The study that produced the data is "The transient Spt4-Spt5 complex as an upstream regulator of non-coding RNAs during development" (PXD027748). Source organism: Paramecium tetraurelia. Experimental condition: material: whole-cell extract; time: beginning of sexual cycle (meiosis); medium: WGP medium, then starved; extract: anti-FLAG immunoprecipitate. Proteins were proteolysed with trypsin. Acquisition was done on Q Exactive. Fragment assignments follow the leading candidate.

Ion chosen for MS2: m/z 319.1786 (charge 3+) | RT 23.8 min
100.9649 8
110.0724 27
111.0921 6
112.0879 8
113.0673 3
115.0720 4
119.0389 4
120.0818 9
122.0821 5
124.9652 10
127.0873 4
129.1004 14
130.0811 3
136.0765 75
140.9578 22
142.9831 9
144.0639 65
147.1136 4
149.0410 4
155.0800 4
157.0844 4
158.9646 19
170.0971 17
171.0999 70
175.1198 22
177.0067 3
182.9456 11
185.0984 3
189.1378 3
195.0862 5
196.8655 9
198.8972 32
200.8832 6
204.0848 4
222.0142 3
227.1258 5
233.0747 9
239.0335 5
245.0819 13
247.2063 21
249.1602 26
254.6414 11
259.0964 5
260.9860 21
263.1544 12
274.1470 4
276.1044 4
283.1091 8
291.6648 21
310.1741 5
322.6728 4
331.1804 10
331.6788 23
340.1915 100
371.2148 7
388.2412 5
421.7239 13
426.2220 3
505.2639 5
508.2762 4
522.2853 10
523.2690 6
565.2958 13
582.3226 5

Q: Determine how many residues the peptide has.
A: Peptide length = 8 residues.

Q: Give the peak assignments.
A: 110.0724: immonium H, 112.0879: immonium R-NH3, 127.0873: internal-PG-CO, 136.0765: immonium Y, 155.0800: internal-PG, 175.1198: y1, 195.0862: internal-GH, 249.1602: a2, 254.6414: y4-NH3 2+, 263.1544: y4 2+, 291.6648: y5 2+, 331.6788: y6-NH3 2+, 340.1915: y6 2+, 371.2148: y3-NH3, 388.2412: y3, 421.7239: y7 2+, 505.2639: internal-PGHGR, 508.2762: y4-NH3, 565.2958: y5-NH3, 582.3226: y5

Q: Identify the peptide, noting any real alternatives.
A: IYPGHGRR, near certain

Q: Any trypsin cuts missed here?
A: Yes: after R7 (1 in all).

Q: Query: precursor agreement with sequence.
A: Calculation gives m/z 319.1789, hence an error of -0.8 ppm.

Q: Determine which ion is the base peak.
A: The peak at m/z 340.1915 comes from y6 2+, that is, the last 6 residues (PGHGRR), charge 2+.

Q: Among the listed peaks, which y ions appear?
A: y1, y3, y4, y5, y6 and y7.